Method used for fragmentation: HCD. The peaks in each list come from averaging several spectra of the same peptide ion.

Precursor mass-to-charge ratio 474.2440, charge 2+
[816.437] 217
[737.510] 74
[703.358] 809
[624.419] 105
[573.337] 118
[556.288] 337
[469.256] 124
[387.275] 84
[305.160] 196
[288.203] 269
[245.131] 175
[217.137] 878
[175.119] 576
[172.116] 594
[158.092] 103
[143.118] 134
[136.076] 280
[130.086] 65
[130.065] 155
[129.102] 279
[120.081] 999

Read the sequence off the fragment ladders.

For precursor m/z 474.2440 and charge 2+: neutral mass 946.473 Da.

y ladder from the C-terminus, baseline water + proton = 19.018:
y1 175.119: +156.101 = R
y3 469.256: +294.137 = a gap consistent with F + F
y4 556.288: +87.032 = S
y5 703.358: +147.070 = F
y6 816.437: +113.079 = L/I
Last y ion to MH+: 131.04 = M

So far the sequence reads MLFS[gap 294.137]R, with masses in place of the unread parts. Each L may be isoleucine.

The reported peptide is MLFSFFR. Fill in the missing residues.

The gap of 294.137 is FF, calculated 294.137.
Total: 946.473 Da calculated, 946.473 Da from the precursor.

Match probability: 0.99
Marked peaks:
120.081: imm. F
158.092: y1-NH3
175.119: y1
217.137: a2
245.131: b2
305.160: y2-NH3
469.256: y3
556.288: y4
703.358: y5
816.437: y6